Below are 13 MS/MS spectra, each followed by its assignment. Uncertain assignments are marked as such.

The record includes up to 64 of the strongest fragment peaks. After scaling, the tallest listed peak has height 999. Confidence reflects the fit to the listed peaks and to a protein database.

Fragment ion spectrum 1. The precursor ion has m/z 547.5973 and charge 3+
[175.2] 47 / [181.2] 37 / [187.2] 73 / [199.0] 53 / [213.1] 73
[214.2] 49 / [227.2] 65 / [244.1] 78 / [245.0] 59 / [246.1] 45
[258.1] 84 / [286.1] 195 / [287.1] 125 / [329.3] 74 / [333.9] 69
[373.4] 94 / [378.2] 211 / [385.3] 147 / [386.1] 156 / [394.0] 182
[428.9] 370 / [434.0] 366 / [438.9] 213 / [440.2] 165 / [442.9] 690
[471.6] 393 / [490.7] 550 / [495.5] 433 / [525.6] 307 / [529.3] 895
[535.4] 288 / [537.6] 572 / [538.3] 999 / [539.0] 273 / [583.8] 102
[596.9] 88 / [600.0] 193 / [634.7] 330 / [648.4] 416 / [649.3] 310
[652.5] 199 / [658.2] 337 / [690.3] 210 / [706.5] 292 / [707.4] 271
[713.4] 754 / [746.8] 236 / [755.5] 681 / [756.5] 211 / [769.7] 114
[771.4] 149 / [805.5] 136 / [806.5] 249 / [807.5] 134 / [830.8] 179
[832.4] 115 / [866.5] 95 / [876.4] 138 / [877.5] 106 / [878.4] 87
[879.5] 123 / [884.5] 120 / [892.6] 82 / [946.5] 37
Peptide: none found

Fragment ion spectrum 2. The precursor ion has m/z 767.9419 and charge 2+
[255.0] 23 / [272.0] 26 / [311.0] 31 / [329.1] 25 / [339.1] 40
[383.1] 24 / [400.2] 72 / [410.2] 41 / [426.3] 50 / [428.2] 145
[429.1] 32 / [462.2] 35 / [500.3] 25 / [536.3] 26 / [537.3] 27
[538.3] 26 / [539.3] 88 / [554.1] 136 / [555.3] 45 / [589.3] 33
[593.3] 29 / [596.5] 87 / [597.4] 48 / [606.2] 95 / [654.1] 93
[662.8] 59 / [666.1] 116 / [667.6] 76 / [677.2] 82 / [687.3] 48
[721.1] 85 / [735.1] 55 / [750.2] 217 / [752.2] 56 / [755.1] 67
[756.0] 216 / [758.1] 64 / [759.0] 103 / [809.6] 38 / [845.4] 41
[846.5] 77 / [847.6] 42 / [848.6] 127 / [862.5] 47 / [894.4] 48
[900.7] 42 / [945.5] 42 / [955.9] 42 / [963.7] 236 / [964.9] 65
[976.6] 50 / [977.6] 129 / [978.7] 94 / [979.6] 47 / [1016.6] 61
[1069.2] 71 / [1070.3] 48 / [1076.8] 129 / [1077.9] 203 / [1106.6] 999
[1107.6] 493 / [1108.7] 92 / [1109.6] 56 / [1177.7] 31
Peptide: SVGNTIDPVILFQK(+4)
Assignment confidence: fairly confident, 85%
Other possibilities: something else (doubtful, 15%)
Backbone bonds with an ion: 6 of 13 | Order not fixed by the main ion series: S1-N4, P8-I10, F12-K14
Matched peaks:
963.7 → y8
1076.8 → y9
848.6 → y7
666.1 → y12-H2O++
759.0 → precursor-H2O++
539.3 → y4
964.9 → y8 isotope
426.3 → y3
687.3 → b7
1177.7 → y10

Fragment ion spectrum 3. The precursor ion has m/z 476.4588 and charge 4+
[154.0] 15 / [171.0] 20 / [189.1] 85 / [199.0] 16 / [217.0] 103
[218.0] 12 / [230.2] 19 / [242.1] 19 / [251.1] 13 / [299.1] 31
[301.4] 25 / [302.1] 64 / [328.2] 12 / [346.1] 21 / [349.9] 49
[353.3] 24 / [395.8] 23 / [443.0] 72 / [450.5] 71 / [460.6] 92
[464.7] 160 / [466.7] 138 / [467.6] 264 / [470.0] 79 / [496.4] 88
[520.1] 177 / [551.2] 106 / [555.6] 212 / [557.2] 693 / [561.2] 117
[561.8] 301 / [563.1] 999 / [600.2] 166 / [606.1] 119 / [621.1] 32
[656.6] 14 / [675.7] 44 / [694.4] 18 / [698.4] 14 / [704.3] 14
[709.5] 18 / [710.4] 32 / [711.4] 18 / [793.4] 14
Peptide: SEEAHAEDSVMDHHFR(+6)
Assignment confidence: leaning, 65%
Other possibilities: something else (doubtful, 35%)
Matched peaks:
563.1 → y14+++
557.2 → y14-H2O+++
520.1 → y13+++ or b14-H2O+++
606.1 → y15+++
217.0 → b2
496.4 → y12+++
189.1 → a2
346.1 → b3

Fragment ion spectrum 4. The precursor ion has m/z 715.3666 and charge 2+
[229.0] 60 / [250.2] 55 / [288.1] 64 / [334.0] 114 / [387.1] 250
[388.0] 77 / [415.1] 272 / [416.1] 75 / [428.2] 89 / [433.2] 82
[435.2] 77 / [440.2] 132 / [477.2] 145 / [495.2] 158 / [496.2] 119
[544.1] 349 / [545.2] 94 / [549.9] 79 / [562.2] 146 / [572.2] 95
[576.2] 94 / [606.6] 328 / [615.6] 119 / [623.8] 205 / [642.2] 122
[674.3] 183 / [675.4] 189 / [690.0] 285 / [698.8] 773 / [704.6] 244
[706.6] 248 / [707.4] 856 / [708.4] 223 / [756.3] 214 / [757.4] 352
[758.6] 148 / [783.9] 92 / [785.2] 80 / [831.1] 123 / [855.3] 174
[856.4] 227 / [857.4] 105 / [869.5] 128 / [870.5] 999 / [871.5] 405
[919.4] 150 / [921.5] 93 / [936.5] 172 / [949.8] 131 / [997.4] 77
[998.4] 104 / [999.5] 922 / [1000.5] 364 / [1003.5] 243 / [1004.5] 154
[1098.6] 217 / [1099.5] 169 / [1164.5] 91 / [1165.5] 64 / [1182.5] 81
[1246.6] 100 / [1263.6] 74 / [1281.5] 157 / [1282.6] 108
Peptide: ALDQFVNFSEQK(+4)
Assignment confidence: leaning, 80%
Other possibilities: something else (doubtful, 20%)
Matched peaks:
706.6 → precursor-H2O++
756.3 → y6
674.3 → b6
855.3 → y7
495.2 → y4
477.2 → y4-H2O
642.2 → y5
428.2 → b4

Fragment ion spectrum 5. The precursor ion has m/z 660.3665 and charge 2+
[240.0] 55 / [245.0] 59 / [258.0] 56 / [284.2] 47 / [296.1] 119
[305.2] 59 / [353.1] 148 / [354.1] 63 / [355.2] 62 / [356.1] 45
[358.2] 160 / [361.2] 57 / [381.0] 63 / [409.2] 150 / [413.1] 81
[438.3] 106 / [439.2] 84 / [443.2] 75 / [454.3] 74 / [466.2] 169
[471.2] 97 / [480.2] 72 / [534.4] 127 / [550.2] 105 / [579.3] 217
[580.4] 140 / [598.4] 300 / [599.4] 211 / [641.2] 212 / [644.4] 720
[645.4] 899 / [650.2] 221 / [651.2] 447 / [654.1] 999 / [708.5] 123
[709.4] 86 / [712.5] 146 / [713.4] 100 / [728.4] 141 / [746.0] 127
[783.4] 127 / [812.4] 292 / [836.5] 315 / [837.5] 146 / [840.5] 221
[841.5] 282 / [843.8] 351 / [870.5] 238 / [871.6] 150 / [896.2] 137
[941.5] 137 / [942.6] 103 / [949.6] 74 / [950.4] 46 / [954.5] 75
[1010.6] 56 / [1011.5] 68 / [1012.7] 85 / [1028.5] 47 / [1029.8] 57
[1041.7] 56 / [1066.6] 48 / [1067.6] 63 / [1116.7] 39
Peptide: EQLIQEGLLDR(+6)
Assignment confidence: fairly confident, 90%
Backbone bonds with an ion: 7 of 10 | Order not fixed by the main ion series: E1-Q2, G7-L8, D10-R11
Matched peaks:
651.2 → precursor-H2O++
836.5 → y7
579.3 → y5
466.2 → b4-H2O
409.2 → y3
353.1 → b3-H2O
837.5 → y7 isotope
708.5 → y6
296.1 → y2
949.6 → y8
258.0 → b2
240.0 → b2-H2O

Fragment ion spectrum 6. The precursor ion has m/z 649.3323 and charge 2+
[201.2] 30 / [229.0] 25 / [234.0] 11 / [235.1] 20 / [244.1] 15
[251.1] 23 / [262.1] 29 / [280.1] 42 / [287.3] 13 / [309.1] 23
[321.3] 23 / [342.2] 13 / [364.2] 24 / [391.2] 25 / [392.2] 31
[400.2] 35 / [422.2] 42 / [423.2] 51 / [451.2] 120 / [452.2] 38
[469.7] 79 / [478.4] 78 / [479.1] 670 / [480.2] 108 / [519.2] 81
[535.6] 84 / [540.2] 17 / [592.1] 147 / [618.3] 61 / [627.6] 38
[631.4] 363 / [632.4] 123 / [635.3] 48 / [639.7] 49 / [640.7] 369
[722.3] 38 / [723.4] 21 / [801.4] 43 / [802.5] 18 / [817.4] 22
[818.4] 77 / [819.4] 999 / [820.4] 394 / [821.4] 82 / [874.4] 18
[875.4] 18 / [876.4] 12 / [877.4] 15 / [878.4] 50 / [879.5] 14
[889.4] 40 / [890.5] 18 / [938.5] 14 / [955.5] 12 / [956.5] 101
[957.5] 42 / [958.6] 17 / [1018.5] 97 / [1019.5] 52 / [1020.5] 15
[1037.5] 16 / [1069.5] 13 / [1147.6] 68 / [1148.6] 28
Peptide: DLLHPSPEEEK(+4)
Assignment confidence: confident, 99%
Backbone bonds with an ion: 9 of 10 | Order not fixed by the main ion series: P7-E8
Matched peaks:
819.4 → y7
479.1 → y8++ or b4
820.4 → y7 isotope
640.7 → precursor-H2O++
592.1 → y10++
451.2 → a4
956.5 → y8
1018.5 → b9
535.6 → y9++
1147.6 → b10
618.3 → y5-NH3
1019.5 → b9 isotope
635.3 → y5
801.4 → y7-H2O
280.1 → y2
957.5 → y8 isotope
889.4 → b8
722.3 → y6
392.2 → y3-NH3
201.2 → a2
262.1 → y2-H2O
1148.6 → b10 isotope
391.2 → y3-H2O
723.4 → y6 isotope
890.5 → b8 isotope
802.5 → y7-H2O isotope
342.2 → b3

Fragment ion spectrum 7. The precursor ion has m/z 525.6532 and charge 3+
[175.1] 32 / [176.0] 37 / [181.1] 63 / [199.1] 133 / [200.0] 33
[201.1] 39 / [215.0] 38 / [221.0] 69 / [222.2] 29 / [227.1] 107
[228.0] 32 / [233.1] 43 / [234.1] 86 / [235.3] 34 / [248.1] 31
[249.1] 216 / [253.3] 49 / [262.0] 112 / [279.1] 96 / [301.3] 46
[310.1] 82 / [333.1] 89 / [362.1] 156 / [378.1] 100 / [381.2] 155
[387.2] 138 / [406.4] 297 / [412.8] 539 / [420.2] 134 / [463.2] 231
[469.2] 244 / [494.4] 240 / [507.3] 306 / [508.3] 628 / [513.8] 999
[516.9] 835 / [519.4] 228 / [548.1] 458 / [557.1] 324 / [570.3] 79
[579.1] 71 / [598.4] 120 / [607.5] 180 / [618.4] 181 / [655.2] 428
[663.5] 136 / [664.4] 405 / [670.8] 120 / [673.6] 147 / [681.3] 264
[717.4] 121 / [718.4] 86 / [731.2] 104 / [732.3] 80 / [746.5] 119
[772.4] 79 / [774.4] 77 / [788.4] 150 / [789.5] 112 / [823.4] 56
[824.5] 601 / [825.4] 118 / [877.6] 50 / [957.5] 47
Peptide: FTITPPTAQVVGVLK(+4)
Assignment confidence: confident, 99%
Backbone bonds with an ion: 8 of 14 | Order not fixed by the main ion series: F1-T2, P6-A8, G12-K15
Matched peaks:
508.3 → y10++
664.4 → y13++
557.1 → y11++
406.4 → b8-H2O++
463.2 → b4
519.4 → y5
249.1 → b2
618.4 → y6
607.5 → y12++
362.1 → b3
420.2 → y4
746.5 → y7
221.0 → a2
957.5 → b9

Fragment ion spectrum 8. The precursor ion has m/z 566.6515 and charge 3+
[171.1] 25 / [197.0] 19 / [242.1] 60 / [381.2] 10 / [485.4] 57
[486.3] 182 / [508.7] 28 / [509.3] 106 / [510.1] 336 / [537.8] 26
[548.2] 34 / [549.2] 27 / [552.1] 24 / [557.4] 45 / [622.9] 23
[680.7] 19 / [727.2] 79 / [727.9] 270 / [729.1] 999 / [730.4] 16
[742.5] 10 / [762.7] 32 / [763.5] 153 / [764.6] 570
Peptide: GLAPDLPEDLYHLIK(+4)
Assignment confidence: fairly confident, 85%
Other possibilities: something else (doubtful, 15%)
Backbone bonds with an ion: 3 of 14 | Order not fixed by the main ion series: G1-L2, P4-D5, L6-K15
Matched peaks:
729.1 → y12++
764.6 → y13++
510.1 → y13+++
486.3 → y12+++
509.3 → y8-NH3++ or y8-H2O++
242.1 → b3
557.4 → y9-H2O++
171.1 → b2
622.9 → y10++

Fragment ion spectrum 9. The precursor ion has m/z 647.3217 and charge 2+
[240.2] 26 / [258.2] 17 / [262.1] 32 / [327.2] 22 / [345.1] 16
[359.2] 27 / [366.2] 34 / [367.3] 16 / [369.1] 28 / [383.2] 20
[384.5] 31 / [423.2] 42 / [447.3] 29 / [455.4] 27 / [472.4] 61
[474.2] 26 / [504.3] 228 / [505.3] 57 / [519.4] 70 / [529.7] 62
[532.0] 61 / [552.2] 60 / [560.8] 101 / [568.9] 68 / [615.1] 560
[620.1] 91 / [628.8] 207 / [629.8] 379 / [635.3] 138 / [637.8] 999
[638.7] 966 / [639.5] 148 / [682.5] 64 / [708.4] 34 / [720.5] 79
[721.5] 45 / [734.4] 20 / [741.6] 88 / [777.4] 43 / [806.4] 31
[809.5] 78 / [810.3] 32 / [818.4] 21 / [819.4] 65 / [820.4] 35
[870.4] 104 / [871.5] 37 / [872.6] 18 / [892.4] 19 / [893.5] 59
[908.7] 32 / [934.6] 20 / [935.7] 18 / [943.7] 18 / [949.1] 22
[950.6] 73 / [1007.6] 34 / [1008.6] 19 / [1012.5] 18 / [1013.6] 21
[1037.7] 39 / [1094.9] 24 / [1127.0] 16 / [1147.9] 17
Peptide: QAGEVTYADAHK(+4)
Assignment confidence: leaning, 70%
Other possibilities: something else (doubtful, 30%)
Matched peaks:
809.5 → y7
519.4 → y9++
1037.7 → y9
708.4 → y6
908.7 → y8
810.3 → y7 isotope
369.1 → b4-NH3
359.2 → y3
240.2 → b3-NH3
474.2 → y4

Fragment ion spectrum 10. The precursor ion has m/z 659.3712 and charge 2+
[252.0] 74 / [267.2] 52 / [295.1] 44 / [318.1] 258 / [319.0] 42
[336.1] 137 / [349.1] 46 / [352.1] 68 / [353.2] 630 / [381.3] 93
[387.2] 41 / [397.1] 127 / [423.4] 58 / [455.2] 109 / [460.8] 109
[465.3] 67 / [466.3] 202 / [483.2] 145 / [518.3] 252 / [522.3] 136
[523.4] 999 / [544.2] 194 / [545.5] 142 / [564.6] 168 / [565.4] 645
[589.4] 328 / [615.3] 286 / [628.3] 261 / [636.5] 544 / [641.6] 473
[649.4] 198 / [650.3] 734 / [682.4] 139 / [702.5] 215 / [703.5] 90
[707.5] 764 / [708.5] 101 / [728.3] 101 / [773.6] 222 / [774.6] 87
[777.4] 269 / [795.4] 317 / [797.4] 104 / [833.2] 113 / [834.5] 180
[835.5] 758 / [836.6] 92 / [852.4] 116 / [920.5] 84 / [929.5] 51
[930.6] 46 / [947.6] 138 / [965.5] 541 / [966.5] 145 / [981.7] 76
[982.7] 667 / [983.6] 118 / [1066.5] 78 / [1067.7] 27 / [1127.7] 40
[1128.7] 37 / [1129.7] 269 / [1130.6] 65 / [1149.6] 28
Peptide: TSFFQALGITTK(+4)
Assignment confidence: confident, 99%
Backbone bonds with an ion: 9 of 11 | Order not fixed by the main ion series: T1-S2, T11-K12
Matched peaks:
523.4 → y5
707.5 → y7
835.5 → y8
650.3 → precursor-H2O++
982.7 → y9
565.4 → y10++
353.2 → y3
636.5 → y6
965.5 → b9
795.4 → b7
1129.7 → y10
777.4 → b7-H2O
318.1 → b3-H2O
466.3 → y4
834.5 → b8-H2O
966.5 → b9 isotope
483.2 → b4
682.4 → b6
947.6 → b9-H2O
336.1 → b3
983.6 → y9 isotope
852.4 → b8
455.2 → a4
708.5 → y7 isotope
836.6 → y8 isotope
1066.5 → b10
465.3 → b4-H2O
1130.6 → y10 isotope
1149.6 → b11-H2O
1067.7 → b10 isotope

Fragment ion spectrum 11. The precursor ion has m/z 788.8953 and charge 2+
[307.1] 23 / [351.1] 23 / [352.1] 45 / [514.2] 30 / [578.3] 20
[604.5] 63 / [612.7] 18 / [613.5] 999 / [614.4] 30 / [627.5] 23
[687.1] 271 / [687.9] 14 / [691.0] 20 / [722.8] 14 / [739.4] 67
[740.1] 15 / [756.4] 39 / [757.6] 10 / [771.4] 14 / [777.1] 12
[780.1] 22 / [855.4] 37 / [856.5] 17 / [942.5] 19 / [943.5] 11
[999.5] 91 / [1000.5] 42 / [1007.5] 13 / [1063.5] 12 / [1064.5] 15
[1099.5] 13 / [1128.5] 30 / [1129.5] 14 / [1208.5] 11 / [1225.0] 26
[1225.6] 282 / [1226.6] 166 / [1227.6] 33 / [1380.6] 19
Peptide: FGFPEGSVELYAEK(+4)
Assignment confidence: confident, 99%
Backbone bonds with an ion: 9 of 13 | Order not fixed by the main ion series: F1-G2, G6-S7, A12-K14
Matched peaks:
613.5 → y11++
1225.6 → y11
687.1 → y12++
999.5 → y9
739.4 → y6-NH3
604.5 → y11-H2O++
352.1 → b3
1000.5 → y9 isotope
756.4 → y6
855.4 → y7
514.2 → y4
1128.5 → y10
627.5 → y5
351.1 → y3
780.1 → precursor-H2O++
578.3 → b5
856.5 → y7 isotope
1129.5 → y10 isotope
1063.5 → b10
757.6 → y6 isotope

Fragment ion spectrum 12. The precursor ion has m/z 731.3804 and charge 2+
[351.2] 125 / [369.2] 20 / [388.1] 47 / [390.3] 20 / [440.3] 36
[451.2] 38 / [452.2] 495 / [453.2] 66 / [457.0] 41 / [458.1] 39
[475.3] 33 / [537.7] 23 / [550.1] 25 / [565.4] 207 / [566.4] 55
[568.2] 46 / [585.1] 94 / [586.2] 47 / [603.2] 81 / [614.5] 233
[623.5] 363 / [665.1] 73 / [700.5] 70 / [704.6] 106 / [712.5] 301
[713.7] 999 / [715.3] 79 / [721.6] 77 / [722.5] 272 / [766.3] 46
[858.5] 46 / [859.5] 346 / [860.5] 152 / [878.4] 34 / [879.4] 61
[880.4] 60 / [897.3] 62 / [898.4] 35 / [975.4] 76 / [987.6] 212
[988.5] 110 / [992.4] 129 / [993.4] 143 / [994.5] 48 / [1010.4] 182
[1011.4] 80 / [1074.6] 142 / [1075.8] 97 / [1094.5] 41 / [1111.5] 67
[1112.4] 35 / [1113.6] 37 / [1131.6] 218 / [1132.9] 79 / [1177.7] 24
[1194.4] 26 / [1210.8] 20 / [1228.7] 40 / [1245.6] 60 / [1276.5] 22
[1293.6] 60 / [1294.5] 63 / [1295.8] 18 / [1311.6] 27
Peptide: DTNGSQFFITTVK(+4)
Assignment confidence: confident, 99%
Backbone bonds with an ion: 10 of 12 | Order not fixed by the main ion series: D1-T2, T11-V12
Matched peaks:
452.2 → y4
623.5 → y11++
859.5 → y7
712.5 → y6
722.5 → precursor-H2O++
614.5 → y11-H2O++
1131.6 → y10
987.6 → y8
565.4 → y5
1010.4 → b9
860.5 → y7 isotope
993.4 → b9-NH3
1074.6 → y9
992.4 → b9-H2O
351.2 → y3
988.5 → y8 isotope
1075.8 → y9 isotope
585.1 → b6-H2O
603.2 → b6
1011.4 → b9 isotope
1111.5 → b10
453.2 → y4 isotope
1294.5 → b12-NH3
897.3 → b8
879.4 → b8-H2O
1293.6 → b12-H2O
1245.6 → y11
994.5 → b9-NH3 isotope
388.1 → b4
457.0 → b5-H2O
1094.5 → b10-NH3
1228.7 → y11-NH3
1113.6 → y10-H2O
898.4 → b8 isotope
1112.4 → b10 isotope
1311.6 → b12
1194.4 → b11-H2O
537.7 → y9++

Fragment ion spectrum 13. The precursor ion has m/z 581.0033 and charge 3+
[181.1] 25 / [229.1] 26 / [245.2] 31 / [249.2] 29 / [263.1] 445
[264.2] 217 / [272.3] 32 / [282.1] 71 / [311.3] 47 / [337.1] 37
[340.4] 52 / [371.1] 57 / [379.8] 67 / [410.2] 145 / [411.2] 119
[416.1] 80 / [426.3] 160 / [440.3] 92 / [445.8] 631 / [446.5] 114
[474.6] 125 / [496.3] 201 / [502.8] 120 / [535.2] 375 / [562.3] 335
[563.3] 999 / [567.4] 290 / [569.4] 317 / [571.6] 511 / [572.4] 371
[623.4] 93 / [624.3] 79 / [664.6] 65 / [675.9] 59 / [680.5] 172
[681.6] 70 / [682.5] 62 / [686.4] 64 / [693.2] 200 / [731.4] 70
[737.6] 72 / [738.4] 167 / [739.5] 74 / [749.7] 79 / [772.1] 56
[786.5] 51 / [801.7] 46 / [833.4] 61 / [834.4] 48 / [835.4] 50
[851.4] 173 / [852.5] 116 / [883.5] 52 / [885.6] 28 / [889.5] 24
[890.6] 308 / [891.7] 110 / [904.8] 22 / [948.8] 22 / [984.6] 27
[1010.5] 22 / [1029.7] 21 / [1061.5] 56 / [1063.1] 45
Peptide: EGGLGPLNIPLLADVTR(+6)
Assignment confidence: confident, 99%
Backbone bonds with an ion: 9 of 16 | Order not fixed by the main ion series: E1-G3, P6-N8, D14-R17
Matched peaks:
445.8 → y8++
890.6 → y8
567.4 → y5
496.3 → y4
693.2 → y13++
851.4 → b9
680.5 → y6
738.4 → b8
426.3 → b9++
474.6 → b10++
852.5 → b9 isotope
891.7 → y8 isotope
623.4 → b13++
749.7 → y14++
739.5 → b8 isotope
681.6 → y6 isotope
664.6 → y12++
1061.5 → b11

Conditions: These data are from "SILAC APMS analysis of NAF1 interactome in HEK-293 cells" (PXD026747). The sample is from Homo sapiens. The digestion used trypsin. The spectra were recorded on LTQ Orbitrap Elite. MS2 resolution: low (0.5 m/z tolerance).